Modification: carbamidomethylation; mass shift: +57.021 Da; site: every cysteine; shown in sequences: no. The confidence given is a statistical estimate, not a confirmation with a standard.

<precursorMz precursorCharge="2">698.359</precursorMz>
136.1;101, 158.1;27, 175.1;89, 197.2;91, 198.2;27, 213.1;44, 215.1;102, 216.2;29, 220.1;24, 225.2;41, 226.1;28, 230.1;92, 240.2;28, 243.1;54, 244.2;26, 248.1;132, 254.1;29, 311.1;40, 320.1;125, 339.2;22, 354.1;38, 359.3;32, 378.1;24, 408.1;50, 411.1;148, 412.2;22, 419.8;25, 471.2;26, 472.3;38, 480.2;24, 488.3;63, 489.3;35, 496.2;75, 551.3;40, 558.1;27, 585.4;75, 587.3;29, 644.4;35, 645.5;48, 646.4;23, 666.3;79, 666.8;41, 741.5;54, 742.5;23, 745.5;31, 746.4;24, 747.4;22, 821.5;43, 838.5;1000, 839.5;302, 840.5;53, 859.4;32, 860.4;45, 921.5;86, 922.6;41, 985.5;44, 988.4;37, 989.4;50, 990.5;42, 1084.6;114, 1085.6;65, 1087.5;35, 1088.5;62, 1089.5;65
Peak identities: Y immonium at 136.1, y1-NH3 at 158.1, y1 at 175.1, a2 at 220.1, b2-H2O at 230.1, b2 at 248.1, y3 at 359.3, b3 at 411.1, b3 M+1 at 412.2, y8 2+ at 419.8, y4 at 472.3, b4 at 558.1, y5 at 585.4, y7 at 741.5, y7 M+1 at 742.5, y8-NH3 at 821.5, y8 at 838.5, y8 M+1 at 839.5, y9 at 985.5
Candidate sequences:
1. SCYM(ox)PGVLLAIR, 99%
Formula: C61H102N16O17S2 | Bonds covered: 8 of 11 | Protein match: 4-hydroxy-tetrahydrodipicolinate reductase (dapB, Q10YI1) | Protein positions: 248-259 | Species: Trichodesmium erythraeum

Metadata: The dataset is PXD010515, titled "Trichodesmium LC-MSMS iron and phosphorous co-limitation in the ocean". The sample was taken from Trichodesmium erythraeum IMS101. The sample: strain: IMS101. Proteins were cut into peptides with trypsin. For these measurements the instrument was Orbitrap Fusion. The fragment scans are low resolution (about ±0.5 m/z).